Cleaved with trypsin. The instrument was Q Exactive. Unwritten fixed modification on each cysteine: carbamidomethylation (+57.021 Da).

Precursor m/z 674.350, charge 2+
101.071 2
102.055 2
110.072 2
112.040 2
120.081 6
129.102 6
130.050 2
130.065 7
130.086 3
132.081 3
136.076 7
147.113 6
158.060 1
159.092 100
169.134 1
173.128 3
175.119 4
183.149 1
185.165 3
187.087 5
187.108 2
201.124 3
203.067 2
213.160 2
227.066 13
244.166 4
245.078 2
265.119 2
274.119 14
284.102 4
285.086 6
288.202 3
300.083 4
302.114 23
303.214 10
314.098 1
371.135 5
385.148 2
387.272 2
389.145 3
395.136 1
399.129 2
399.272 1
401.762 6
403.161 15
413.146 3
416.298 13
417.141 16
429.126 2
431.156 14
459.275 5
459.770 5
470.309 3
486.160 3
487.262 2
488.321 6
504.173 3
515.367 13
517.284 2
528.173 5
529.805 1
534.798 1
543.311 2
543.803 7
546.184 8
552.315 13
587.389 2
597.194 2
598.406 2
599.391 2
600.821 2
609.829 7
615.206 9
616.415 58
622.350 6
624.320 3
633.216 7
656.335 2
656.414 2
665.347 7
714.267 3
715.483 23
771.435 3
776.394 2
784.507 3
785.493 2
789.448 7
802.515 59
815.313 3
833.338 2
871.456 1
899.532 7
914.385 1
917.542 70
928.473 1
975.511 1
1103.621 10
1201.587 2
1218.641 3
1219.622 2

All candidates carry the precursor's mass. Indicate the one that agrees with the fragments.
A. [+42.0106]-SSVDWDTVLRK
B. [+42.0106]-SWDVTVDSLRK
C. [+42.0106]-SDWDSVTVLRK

(C)
Matched b and y ion counts: 10 for A, 10 for B and 21 for C.

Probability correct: 99%
Assigned peaks:
102.055 a1
129.102 y1-H2O
130.050 b1
130.086 y1-NH3
147.113 y1
159.092 immonium W
173.128 VT-CO internal
185.165 VL-CO internal
187.108 SV internal
201.124 VT internal
203.067 DS internal
213.160 VL internal
227.066 b2-H2O
245.078 b2
274.119 DW-CO internal
302.114 DW internal
303.214 y2
371.135 WDS-H2O internal
389.145 WDS internal
399.272 y3-NH3
401.762 y7²⁺
403.161 a3
413.146 b3-H2O
416.298 y3
417.141 DWD internal
431.156 b3
459.275 y8²⁺
470.309 TVLR internal
504.173 DWDS internal
515.367 y4
528.173 b4-H2O
543.311 y9-H2O²⁺
543.803 y9-NH3²⁺
546.184 b4
552.315 y9²⁺
598.406 y5-H2O
599.391 y5-NH3
600.821 y10-H2O²⁺
609.829 y10²⁺
615.206 b5-H2O
616.415 y5
633.216 b5
665.347 p-H2O²⁺
714.267 b6-H2O
715.483 y6
784.507 y7-H2O
785.493 y7-NH3
802.515 y7
833.338 b7
899.532 y8-H2O
914.385 b8-H2O
917.542 y8
1103.621 y9
1201.587 b10
1218.641 y10